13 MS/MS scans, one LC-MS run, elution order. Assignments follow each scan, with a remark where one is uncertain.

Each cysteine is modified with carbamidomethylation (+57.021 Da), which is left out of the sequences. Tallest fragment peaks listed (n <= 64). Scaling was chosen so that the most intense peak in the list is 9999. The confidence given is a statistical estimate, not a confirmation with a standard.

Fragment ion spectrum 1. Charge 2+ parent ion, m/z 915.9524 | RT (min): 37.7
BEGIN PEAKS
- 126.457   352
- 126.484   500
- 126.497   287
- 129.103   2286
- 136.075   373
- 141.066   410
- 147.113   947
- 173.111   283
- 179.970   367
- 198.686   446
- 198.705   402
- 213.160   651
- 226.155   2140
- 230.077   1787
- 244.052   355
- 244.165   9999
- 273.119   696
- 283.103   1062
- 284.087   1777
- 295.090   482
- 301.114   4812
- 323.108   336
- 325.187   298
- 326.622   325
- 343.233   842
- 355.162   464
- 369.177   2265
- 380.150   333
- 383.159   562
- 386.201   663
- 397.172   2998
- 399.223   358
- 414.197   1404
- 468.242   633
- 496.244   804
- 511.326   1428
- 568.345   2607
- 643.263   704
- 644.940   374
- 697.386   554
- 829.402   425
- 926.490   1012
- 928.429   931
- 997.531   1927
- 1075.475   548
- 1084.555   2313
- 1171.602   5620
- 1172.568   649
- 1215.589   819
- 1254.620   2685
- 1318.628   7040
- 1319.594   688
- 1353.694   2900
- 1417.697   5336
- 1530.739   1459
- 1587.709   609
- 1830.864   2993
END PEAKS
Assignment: NN[Deamidated]AIVM[Oxidation]SSATQEGPAVPK
Posterior probability: 0.98
Other contenders: -
Modifications: deamidation on N2 and oxidation on M6
Source protein: Uncharacterized protein (SMACR_01839, A0A8S9A0M4)
Protein's organism: Sordaria macrospora
Fragment matches:
| m/z | ion |
|---|---|
| 129.10 | y1-H2O |
| 147.11 | y1 |
| 213.16 | internal-IV |
| 226.16 | y2-H2O |
| 230.08 | b2 |
| 244.17 | y2 |
| 273.12 | a3 |
| 283.10 | b3-H2O |
| 284.09 | b3-NH3 |
| 301.11 | b3 |
| 325.19 | internal-GPAV |
| 343.23 | y3 |
| 355.16 | internal-EGPA |
| 386.20 | a4 |
| 397.17 | b4-NH3 |
| 399.22 | internal-N[Deamidated]AIV |
| 414.20 | b4 |
| 496.24 | b5-NH3 |
| 511.33 | y5 |
| 568.35 | y6 |
| 697.39 | y7 |
| 926.49 | y9 |
| 997.53 | y10 |
| 1084.56 | y11 |
| 1171.60 | y12 |
| 1318.63 | y13 |
| 1353.69 | y14-CH4SO |
| 1417.70 | y14 |

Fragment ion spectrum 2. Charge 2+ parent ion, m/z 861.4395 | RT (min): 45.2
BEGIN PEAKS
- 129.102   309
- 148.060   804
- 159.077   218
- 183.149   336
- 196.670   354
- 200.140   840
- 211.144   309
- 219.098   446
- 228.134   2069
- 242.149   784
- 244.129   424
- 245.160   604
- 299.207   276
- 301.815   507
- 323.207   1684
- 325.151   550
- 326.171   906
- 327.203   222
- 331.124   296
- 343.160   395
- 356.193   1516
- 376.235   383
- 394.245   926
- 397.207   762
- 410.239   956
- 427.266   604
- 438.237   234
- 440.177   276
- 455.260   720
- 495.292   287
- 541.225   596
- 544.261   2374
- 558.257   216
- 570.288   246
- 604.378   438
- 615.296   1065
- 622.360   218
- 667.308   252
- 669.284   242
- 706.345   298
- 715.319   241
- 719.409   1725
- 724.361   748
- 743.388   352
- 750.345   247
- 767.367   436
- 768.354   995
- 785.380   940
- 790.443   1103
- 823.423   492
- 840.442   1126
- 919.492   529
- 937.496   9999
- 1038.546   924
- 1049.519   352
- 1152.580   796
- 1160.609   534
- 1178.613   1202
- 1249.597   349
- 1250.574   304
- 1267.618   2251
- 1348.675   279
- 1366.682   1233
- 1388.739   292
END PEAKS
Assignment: GGIQVN[Deamidated]NTPPKAPLDAE
Posterior probability: 0.99
Other contenders: -
Modifications: deamidation on N6
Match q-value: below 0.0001
Source protein: TauD/TfdA-like domain-containing protein (SMACR_02737, A0A8S9A6P8)
Protein's organism: Sordaria macrospora
Fragment matches:
| m/z | ion |
|---|---|
| 148.06 | y1 |
| 183.15 | internal-PL-CO |
| 200.14 | a3 |
| 211.14 | internal-PL |
| 219.10 | y2 |
| 228.13 | b3 |
| 242.15 | internal-IQ |
| 323.21 | internal-PPK |
| 326.17 | internal-PLD |
| 331.12 | internal-N[Deamidated]NT |
| 343.16 | internal-QVN[Deamidated] |
| 356.19 | b4 |
| 394.25 | internal-PPKA |
| 397.21 | internal-APLD |
| 427.27 | a5 |
| 438.24 | b5-NH3 |
| 455.26 | b5 |
| 544.26 | y5 |
| 570.29 | b6 |
| 604.38 | internal-PPKAPL |
| 615.30 | y6 |
| 667.31 | b7-NH3 |
| 743.39 | y7 |
| 767.37 | b8-H2O |
| 768.35 | b8-NH3 |
| 785.38 | b8 |
| 823.42 | y8-NH3 |
| 840.44 | y8 |
| 919.49 | y9-H2O |
| 937.50 | y9 |
| 1038.55 | y10 |
| 1152.58 | y11 |
| 1160.61 | b12-H2O |
| 1178.61 | b12 |
| 1249.60 | y12-H2O |
| 1250.57 | y12-NH3 |
| 1267.62 | y12 |
| 1348.68 | y13-H2O |
| 1366.68 | y13 |
| 1388.74 | b14 |

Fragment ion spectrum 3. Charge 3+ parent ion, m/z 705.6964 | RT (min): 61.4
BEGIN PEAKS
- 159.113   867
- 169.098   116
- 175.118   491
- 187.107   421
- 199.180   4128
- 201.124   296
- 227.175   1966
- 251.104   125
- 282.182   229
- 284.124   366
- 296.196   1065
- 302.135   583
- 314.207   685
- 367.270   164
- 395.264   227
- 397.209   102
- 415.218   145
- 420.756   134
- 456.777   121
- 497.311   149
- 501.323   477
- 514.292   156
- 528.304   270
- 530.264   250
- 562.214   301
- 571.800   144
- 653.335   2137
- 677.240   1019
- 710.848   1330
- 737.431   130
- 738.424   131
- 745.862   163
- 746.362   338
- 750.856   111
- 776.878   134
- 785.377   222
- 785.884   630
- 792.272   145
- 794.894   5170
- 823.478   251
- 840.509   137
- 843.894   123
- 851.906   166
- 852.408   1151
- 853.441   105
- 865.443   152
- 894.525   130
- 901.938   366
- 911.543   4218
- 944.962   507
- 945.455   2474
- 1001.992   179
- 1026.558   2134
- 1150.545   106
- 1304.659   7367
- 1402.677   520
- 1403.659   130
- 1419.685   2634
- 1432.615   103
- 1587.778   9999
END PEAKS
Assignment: LLSVDPAN[Deamidated]YDDAPLEGIRR
Posterior probability: 0.80
Other contenders: none of these, 0.20
Fragment matches:
| m/z | ion |
|---|---|
| 159.11 | internal-SV-CO |
| 169.10 | internal-PA |
| 175.12 | y1 |
| 187.11 | internal-SV |
| 199.18 | a2 |
| 201.12 | internal-LS |
| 227.18 | b2 |
| 282.18 | internal-APL |
| 284.12 | internal-DPA |
| 296.20 | b3-H2O |
| 302.14 | internal-SVD |
| 314.21 | b3 |
| 395.26 | b4-H2O |
| 397.21 | internal-DAPL |
| 415.22 | internal-LSVD |
| 420.76 | y7(2+) |
| 501.32 | y4 |
| 528.30 | b5 |
| 562.21 | internal-PAN[Deamidated]YD |
| 677.24 | internal-PAN[Deamidated]YDD |
| 745.86 | y13(2+) |
| 785.38 | y14-H2O(2+) |
| 785.88 | y14-NH3(2+) |
| 823.48 | y7-NH3 |
| 840.51 | y7 |
| 851.91 | y15(2+) |
| 894.53 | y8-NH3 |
| 911.54 | y8 |
| 944.96 | y17(2+) |
| 1026.56 | y9 |
| 1304.66 | y11 |
| 1419.69 | y12 |
| 1587.78 | y14 |

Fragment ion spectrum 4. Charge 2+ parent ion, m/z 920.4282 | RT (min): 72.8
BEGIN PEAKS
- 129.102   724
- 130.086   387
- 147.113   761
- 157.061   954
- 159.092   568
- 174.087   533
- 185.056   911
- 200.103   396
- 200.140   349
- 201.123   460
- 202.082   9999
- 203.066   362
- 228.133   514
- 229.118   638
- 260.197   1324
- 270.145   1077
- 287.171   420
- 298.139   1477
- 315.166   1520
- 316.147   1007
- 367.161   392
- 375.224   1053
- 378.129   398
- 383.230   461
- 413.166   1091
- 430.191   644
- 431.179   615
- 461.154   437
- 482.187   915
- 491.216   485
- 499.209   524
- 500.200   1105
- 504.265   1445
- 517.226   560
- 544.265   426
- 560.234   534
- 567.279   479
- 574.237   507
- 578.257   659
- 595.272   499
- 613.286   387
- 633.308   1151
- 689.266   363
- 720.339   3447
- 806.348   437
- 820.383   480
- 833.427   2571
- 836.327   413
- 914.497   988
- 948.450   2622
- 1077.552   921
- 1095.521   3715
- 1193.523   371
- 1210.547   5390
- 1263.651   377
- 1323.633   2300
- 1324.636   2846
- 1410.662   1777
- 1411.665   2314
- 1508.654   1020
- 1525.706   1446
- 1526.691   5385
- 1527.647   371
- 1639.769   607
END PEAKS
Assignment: SNLN[Deamidated]SLDFDLSEEDLK
Posterior probability: 0.95
Other contenders: -
Modifications: deamidation on N4
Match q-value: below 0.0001
Source protein: NADP-dependent oxidoreductase domain-containing protein (SMACR_04649, A0A8S8ZGR5)
Protein's organism: Sordaria macrospora
Fragment matches:
| m/z | ion |
|---|---|
| 129.10 | y1-H2O |
| 130.09 | y1-NH3 |
| 147.11 | y1 |
| 174.09 | a2 |
| 185.06 | b2-NH3 |
| 200.14 | internal-NL-CO |
| 201.12 | internal-SL |
| 202.08 | b2 |
| 203.07 | internal-N[Deamidated]S |
| 228.13 | internal-NL |
| 229.12 | internal-LN[Deamidated] |
| 260.20 | y2 |
| 287.17 | a3 |
| 298.14 | b3-NH3 |
| 315.17 | b3 |
| 375.22 | y3 |
| 378.13 | internal-DFD |
| 413.17 | b4-NH3 |
| 430.19 | b4 |
| 431.18 | internal-N[Deamidated]SLD |
| 461.15 | internal-SEED |
| 491.22 | internal-LDFD |
| 499.21 | b5-H2O |
| 500.20 | b5-NH3 |
| 504.27 | y4 |
| 517.23 | b5 |
| 613.29 | b6-NH3 |
| 633.31 | y5 |
| 720.34 | y6 |
| 833.43 | y7 |
| 948.45 | y8 |
| 1095.52 | y9 |
| 1193.52 | y10-NH3 |
| 1210.55 | y10 |
| 1323.63 | y11 |
| 1324.64 | y11 iso1 |
| 1410.66 | y12 |
| 1411.67 | y12 iso1 |
| 1508.65 | y13-NH3 |

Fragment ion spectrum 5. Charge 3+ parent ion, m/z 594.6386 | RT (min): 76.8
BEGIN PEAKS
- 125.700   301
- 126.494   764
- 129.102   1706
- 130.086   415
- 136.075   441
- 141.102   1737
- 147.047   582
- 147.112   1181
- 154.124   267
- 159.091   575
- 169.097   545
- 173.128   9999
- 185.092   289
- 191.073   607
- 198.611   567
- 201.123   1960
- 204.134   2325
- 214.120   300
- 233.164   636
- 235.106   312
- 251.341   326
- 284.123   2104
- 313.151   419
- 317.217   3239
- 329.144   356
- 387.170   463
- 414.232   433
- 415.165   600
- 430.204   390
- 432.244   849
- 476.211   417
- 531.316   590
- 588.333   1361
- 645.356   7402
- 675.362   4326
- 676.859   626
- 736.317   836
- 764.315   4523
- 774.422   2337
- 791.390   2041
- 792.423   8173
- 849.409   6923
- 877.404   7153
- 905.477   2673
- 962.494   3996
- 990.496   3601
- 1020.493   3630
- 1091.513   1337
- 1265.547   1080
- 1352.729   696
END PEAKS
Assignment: no peptide assigned

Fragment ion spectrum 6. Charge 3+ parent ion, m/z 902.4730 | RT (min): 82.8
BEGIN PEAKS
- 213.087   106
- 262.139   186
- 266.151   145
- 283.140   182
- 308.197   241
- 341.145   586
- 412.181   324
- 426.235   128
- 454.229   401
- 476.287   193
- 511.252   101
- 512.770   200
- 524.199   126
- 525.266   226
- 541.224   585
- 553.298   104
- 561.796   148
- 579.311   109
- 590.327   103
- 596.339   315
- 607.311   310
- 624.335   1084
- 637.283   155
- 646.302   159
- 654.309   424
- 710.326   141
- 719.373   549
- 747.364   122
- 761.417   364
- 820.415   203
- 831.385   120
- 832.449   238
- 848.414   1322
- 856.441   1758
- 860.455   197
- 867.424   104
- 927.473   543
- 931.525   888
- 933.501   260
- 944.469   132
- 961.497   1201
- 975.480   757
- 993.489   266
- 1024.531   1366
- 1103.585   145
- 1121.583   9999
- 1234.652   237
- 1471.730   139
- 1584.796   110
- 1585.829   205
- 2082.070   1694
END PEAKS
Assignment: VAPDQLPPLPANEELPPAPID[Dehydrated]SSIDK
Posterior probability: 0.20
Other contenders: VAPDQLPPLPANEELPPAPIDSS[Dehydrated]IDK, 0.10; none of these, 0.70
Fragment matches, assuming the first:
| m/z | ion |
|---|---|
| 213.09 | internal-PD |
| 262.14 | y2 |
| 266.15 | internal-PPA |
| 283.14 | internal-PAN |
| 308.20 | internal-LPP |
| 341.15 | internal-PDQ |
| 412.18 | internal-APDQ |
| 454.23 | internal-PDQL |
| 476.29 | internal-PPLPA |
| 511.25 | b5 |
| 512.77 | y10(2+) |
| 541.22 | internal-PANEE |
| 590.33 | internal-PPLPAN |
| 596.34 | a6 |
| 607.31 | b6-NH3 |
| 624.34 | b6 |
| 646.30 | y6 |
| 654.31 | internal-PANEEL |
| 856.44 | y8 |
| 927.47 | y9 |
| 931.53 | b9 |
| 1024.53 | y10 |
| 1103.59 | y11-H2O |
| 1121.58 | y11 |
| 1234.65 | y12 |
| 1471.73 | b14 |
| 2082.07 | y20 |

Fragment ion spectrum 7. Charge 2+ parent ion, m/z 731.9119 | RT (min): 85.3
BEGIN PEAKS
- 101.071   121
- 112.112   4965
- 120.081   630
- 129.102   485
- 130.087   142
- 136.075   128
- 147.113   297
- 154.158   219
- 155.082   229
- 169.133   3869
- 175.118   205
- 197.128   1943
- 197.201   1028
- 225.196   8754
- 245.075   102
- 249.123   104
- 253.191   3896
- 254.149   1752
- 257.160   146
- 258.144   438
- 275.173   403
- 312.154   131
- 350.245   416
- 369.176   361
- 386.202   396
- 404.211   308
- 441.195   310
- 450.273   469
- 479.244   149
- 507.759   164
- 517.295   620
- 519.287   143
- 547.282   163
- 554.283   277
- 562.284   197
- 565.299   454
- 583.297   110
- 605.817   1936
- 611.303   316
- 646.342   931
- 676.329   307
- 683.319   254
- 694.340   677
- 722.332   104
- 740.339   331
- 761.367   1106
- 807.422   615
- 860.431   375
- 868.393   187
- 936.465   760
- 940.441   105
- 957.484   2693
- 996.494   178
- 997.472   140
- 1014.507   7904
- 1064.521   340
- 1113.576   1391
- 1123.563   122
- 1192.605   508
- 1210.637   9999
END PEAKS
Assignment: [Delta:H(2)C(2)]-ILPVGPVDEIEQK
Posterior probability: 0.75
Other contenders: none of these, 0.25
Fragment matches:
| m/z | ion |
|---|---|
| 101.07 | imm(Q) |
| 112.11 | a1 |
| 129.10 | y1-H2O |
| 130.09 | y1-NH3 |
| 147.11 | y1 |
| 155.08 | internal-GP |
| 169.13 | internal-PV-CO |
| 197.13 | internal-PV |
| 225.20 | a2 |
| 245.08 | internal-DE |
| 253.19 | b2 |
| 254.15 | internal-PVG |
| 257.16 | y2-H2O |
| 258.14 | y2-NH3 |
| 275.17 | y2 |
| 312.15 | internal-PVD |
| 350.25 | b3 |
| 369.18 | internal-GPVD |
| 386.20 | y3-H2O |
| 404.21 | y3 |
| 441.20 | internal-PVDE |
| 450.27 | internal-PVGPV |
| 479.24 | y8(2+) |
| 507.76 | y9(2+) |
| 517.30 | y4 |
| 554.28 | internal-PVDEI |
| 565.30 | internal-PVGPVD |
| 605.82 | y11(2+) |
| 646.34 | y5 |
| 683.32 | internal-PVDEIE |
| 761.37 | y6 |
| 860.43 | y7 |
| 957.48 | y8 |
| 996.49 | y9-H2O |
| 997.47 | y9-NH3 |
| 1014.51 | y9 |
| 1113.58 | y10 |
| 1192.61 | y11-H2O |
| 1210.64 | y11 |

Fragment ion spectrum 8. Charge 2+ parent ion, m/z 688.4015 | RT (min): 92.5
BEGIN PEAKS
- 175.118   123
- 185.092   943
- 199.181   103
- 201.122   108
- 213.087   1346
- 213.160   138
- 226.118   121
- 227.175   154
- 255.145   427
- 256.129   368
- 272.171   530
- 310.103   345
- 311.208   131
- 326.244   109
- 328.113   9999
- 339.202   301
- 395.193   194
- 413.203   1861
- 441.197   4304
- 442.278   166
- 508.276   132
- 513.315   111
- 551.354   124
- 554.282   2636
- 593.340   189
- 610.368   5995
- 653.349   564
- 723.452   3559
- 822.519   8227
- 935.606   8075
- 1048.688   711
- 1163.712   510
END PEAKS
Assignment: [Delta:H(2)C(2)]-DADIIVIPAGIPR
Posterior probability: 0.85
Other contenders: none of these, 0.15
Modifications: an acetaldehyde adduct on the N-terminus
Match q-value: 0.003
Source protein: Malate dehydrogenase (SMACR_07106, A0A8S8ZPP0)
Protein's organism: Sordaria macrospora
Fragment matches:
| m/z | ion |
|---|---|
| 175.12 | y1 |
| 185.09 | a2 |
| 199.18 | internal-II-CO |
| 213.09 | b2 |
| 213.16 | internal-IV |
| 226.12 | internal-PAG |
| 227.18 | internal-II |
| 255.15 | y2-NH3 |
| 272.17 | y2 |
| 310.10 | b3-H2O |
| 326.24 | internal-IIV |
| 328.11 | b3 |
| 339.20 | internal-IPAG |
| 413.20 | a4 |
| 441.20 | b4 |
| 442.28 | y4 |
| 513.32 | y5 |
| 554.28 | b5 |
| 593.34 | y6-NH3 |
| 610.37 | y6 |
| 653.35 | b6 |
| 723.45 | y7 |
| 822.52 | y8 |
| 935.61 | y9 |
| 1048.69 | y10 |
| 1163.71 | y11 |

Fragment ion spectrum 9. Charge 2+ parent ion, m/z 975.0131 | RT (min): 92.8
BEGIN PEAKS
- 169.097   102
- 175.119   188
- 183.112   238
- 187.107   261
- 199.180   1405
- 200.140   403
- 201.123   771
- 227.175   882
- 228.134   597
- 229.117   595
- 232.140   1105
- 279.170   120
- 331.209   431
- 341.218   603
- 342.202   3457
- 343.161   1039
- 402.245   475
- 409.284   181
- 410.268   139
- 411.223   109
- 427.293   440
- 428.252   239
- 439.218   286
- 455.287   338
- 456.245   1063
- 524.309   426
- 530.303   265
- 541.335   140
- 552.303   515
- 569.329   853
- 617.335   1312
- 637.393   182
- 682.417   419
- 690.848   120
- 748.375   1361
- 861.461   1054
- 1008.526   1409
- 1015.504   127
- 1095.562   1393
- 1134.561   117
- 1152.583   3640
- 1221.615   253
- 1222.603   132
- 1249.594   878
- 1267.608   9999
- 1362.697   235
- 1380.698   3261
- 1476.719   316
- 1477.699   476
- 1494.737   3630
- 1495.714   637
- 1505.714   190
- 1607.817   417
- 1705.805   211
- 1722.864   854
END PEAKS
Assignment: LIDINLN[Deamidated]GSFLMSQAVGR
Posterior probability: 0.99
Other contenders: -
Modifications: deamidation on N7
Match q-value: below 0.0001
Source protein: D-arabinitol 2-dehydrogenase (SMACR_06320, A0A8S8ZYX7)
Protein's organism: Sordaria macrospora
Fragment matches:
| m/z | ion |
|---|---|
| 175.12 | y1 |
| 199.18 | a2 |
| 200.14 | internal-IN-CO |
| 201.12 | internal-ID-CO |
| 227.18 | b2 |
| 228.13 | internal-IN |
| 229.12 | internal-ID |
| 232.14 | y2 |
| 331.21 | y3 |
| 341.22 | internal-INL |
| 342.20 | b3 |
| 343.16 | internal-DIN |
| 402.25 | y4 |
| 427.29 | a4 |
| 455.29 | b4 |
| 456.25 | internal-IDIN |
| 530.30 | y5 |
| 541.34 | a5 |
| 552.30 | b5-NH3 |
| 569.33 | b5 |
| 617.34 | y6 |
| 682.42 | b6 |
| 690.85 | y13(2+) |
| 748.38 | y7 |
| 861.46 | y8 |
| 1008.53 | y9 |
| 1095.56 | y10 |
| 1134.56 | y11-H2O |
| 1152.58 | y11 |
| 1249.59 | y12-H2O |
| 1267.61 | y12 |
| 1380.70 | y13 |
| 1476.72 | y14-H2O |
| 1477.70 | y14-NH3 |
| 1494.74 | y14 |
| 1607.82 | y15 |
| 1705.81 | y16-NH3 |

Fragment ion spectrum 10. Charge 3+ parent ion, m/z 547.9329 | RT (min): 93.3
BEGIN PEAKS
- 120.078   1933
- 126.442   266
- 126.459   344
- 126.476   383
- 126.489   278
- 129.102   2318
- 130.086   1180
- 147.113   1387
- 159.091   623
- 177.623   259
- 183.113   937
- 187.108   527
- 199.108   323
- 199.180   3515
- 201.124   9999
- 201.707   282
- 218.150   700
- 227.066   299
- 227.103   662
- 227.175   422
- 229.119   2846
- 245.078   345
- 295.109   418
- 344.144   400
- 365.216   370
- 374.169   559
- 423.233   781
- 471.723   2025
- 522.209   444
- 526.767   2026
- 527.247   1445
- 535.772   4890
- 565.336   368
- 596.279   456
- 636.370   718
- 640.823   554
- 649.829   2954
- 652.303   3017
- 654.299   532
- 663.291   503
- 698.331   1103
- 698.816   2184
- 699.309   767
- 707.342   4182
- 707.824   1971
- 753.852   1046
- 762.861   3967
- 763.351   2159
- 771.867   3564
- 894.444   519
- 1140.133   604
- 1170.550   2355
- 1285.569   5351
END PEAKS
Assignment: VEDVEPIWASLFAK plus a calcium ion in place of two protons (+37.947 Da), site not determined
Posterior probability: 0.90
Other contenders: -
Source protein: Large ribosomal subunit protein P1 (SMACR_05520, A0A8S8ZTY9)
Protein's organism: Sordaria macrospora
Fragment matches:
| m/z | ion |
|---|---|
| 129.10 | y1-H2O |
| 130.09 | y1-NH3 |
| 147.11 | y1 |
| 159.09 | imm(W) |
| 183.11 | y3(2+) |
| 201.12 | a2 |
| 218.15 | y2 |
| 227.07 | internal-ED-H2O |
| 229.12 | b2 |
| 245.08 | internal-ED |
| 344.14 | b3 |
| 365.22 | y3 |
| 565.34 | y5 |
| 636.37 | y6 |
| 640.82 | y11-H2O(2+) |
| 649.83 | y11(2+) |
| 698.33 | y12-H2O(2+) |
| 707.34 | y12(2+) |
| 762.86 | y13-H2O(2+) |
| 763.35 | y13-NH3(2+) |
| 771.87 | y13(2+) |

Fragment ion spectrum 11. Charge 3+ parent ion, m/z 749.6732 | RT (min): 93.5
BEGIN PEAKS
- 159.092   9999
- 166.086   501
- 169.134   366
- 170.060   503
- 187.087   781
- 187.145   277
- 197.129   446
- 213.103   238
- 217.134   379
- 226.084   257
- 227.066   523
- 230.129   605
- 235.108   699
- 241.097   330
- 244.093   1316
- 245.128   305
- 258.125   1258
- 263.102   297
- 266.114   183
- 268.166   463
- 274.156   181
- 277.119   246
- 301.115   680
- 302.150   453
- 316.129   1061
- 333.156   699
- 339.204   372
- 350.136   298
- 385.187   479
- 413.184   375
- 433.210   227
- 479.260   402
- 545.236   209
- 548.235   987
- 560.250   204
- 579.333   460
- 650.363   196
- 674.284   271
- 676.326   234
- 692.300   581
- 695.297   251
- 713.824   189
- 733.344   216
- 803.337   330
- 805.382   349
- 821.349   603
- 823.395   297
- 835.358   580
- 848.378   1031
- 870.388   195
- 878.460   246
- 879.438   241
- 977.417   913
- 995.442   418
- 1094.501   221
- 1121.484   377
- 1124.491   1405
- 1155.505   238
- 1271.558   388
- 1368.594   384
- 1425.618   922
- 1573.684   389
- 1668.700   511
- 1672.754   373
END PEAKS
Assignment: DQGPFFEGDKPTYADFVWAG
Posterior probability: 0.90
Other contenders: -
Modifications: none
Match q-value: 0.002
Source protein: GST N-terminal domain-containing protein (SMACR_00542, A0A8S9A122)
Protein's organism: Sordaria macrospora
Fragment matches:
| m/z | ion |
|---|---|
| 159.09 | imm(W) |
| 217.13 | internal-PF-CO |
| 226.08 | b2-H2O |
| 227.07 | b2-NH3 |
| 230.13 | internal-WA-CO |
| 235.11 | internal-YA |
| 244.09 | b2 |
| 245.13 | internal-PF |
| 258.13 | internal-WA |
| 263.10 | internal-DF |
| 277.12 | internal-FE |
| 301.12 | b3 |
| 302.15 | internal-GPF |
| 333.16 | y3 |
| 350.14 | internal-YAD |
| 433.21 | internal-PTYA |
| 545.24 | b5 |
| 548.24 | internal-PTYAD |
| 674.28 | b6-H2O |
| 676.33 | y12-H2O(2+) |
| 692.30 | b6 |
| 713.82 | y13(2+) |
| 803.34 | b7-H2O |
| 821.35 | b7 |
| 1121.48 | b10 |
| 1668.70 | b15 |

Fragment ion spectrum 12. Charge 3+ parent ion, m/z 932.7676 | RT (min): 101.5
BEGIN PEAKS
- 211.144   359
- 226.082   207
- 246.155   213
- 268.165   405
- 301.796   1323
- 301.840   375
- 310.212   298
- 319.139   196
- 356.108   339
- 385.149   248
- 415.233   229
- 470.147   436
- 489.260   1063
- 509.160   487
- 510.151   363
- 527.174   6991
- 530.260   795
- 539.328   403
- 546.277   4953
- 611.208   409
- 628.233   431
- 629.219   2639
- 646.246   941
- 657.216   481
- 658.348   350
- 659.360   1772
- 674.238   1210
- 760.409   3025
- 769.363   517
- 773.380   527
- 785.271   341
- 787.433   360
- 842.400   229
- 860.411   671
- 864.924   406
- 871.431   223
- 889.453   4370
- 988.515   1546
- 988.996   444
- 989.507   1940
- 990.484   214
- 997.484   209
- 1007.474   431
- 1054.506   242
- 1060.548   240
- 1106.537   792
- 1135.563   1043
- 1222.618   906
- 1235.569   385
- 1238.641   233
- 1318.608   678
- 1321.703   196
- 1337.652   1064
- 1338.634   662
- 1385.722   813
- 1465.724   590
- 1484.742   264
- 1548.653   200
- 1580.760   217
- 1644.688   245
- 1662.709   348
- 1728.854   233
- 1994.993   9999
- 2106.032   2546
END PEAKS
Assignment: [Glu->pyro-Glu]-EDENGFQPGLFDKDSFVETLGGWAR
Posterior probability: 0.75
Other contenders: none of these, 0.25
Fragment matches:
| m/z | ion |
|---|---|
| 246.16 | y2 |
| 268.17 | internal-PGL |
| 319.14 | internal-NGF |
| 356.11 | b3 |
| 415.23 | internal-PGLF |
| 470.15 | b4 |
| 489.26 | y4 |
| 509.16 | b5-H2O |
| 510.15 | b5-NH3 |
| 527.17 | b5 |
| 530.26 | internal-PGLFD |
| 546.28 | y5 |
| 646.25 | a6 |
| 657.22 | b6-NH3 |
| 659.36 | y6 |
| 674.24 | b6 |
| 760.41 | y7 |
| 785.27 | b7-NH3 |
| 871.43 | y8-H2O |
| 889.45 | y8 |
| 988.52 | y9 |
| 989.00 | y18-H2O(2+) |
| 1135.56 | y20(2+) |
| 1222.62 | y11 |
| 1337.65 | y12 |
| 1465.72 | y13 |
| 1580.76 | y14 |
| 1644.69 | b15-NH3 |
| 1994.99 | y18 |
| 2106.03 | y19-NH3 |

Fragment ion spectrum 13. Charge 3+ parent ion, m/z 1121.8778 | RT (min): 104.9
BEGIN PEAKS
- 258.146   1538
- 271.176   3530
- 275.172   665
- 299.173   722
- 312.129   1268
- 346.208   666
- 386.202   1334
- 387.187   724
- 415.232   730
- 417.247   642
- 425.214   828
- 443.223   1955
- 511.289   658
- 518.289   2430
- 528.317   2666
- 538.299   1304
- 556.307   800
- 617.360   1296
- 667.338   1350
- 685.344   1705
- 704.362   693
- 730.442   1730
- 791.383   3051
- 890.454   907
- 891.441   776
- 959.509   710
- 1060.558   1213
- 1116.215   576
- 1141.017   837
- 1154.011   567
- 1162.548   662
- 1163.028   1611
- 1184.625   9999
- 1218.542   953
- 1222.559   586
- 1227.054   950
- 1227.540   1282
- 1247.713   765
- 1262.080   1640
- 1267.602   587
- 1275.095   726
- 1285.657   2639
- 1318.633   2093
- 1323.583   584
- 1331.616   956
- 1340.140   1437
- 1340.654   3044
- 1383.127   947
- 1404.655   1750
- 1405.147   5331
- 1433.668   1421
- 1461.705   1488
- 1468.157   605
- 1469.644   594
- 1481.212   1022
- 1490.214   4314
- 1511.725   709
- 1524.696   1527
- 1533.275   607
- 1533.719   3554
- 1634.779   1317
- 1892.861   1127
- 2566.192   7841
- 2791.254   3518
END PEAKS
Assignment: AGGLSGIEIIEGVVVSDEEWTPQNDLVTAAQK with a calcium ion in place of two protons (+37.947 Da); the site is not settled
Posterior probability: 0.90
Other contenders: -
Source protein: AMP-dependent synthetase/ligase domain-containing protein (SMACR_01764, A0A8S9A0U6)
Protein's organism: Sordaria macrospora
Fragment matches:
| m/z | ion |
|---|---|
| 258.15 | y2-NH3 |
| 271.18 | a4 |
| 275.17 | y2 |
| 299.17 | b4 |
| 346.21 | y3 |
| 386.20 | b5 |
| 387.19 | internal-SGIE |
| 417.25 | y4 |
| 425.21 | b6-H2O |
| 443.22 | b6 |
| 518.29 | y5 |
| 538.30 | b7-H2O |
| 556.31 | b7 |
| 617.36 | y6 |
| 667.34 | b8-H2O |
| 685.34 | b8 |
| 730.44 | y7 |
| 959.51 | y9 |
| 1116.22 | prec-NH3(3+) |
| 1154.01 | y21-NH3(2+) |
| 1162.55 | y21(2+) |
| 1184.63 | y11 |
| 1218.54 | y22-NH3(2+) |
| 1227.05 | y22(2+) |
| 1275.10 | y23-NH3(2+) |
| 1285.66 | y12 |
| 1331.62 | y24-NH3(2+) |
| 1340.14 | y24(2+) |
| 1404.66 | y25(2+) |
| 1405.15 | y25(2+) iso1 |
| 1481.21 | y27-NH3(2+) |
| 1524.70 | y28-NH3(2+) |
| 1634.78 | b17 |
| 1892.86 | b19 |
| 2566.19 | y23 |
| 2791.25 | y25-NH3 |

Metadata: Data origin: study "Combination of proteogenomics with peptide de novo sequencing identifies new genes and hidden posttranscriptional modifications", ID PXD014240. Sample species: Sordaria macrospora. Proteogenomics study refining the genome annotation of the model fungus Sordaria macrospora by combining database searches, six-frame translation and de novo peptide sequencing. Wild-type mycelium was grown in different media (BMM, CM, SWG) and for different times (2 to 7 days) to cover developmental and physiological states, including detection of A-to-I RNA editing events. Conditions of this sample: strain: R19027 (wild type); genotype: wild type; genome: PRJNA391581; material: mycelium; time: 7 days; medium: BMM liquid medium; method: trypsin digestion, pH 8. Digestion of the proteins employed trypsin.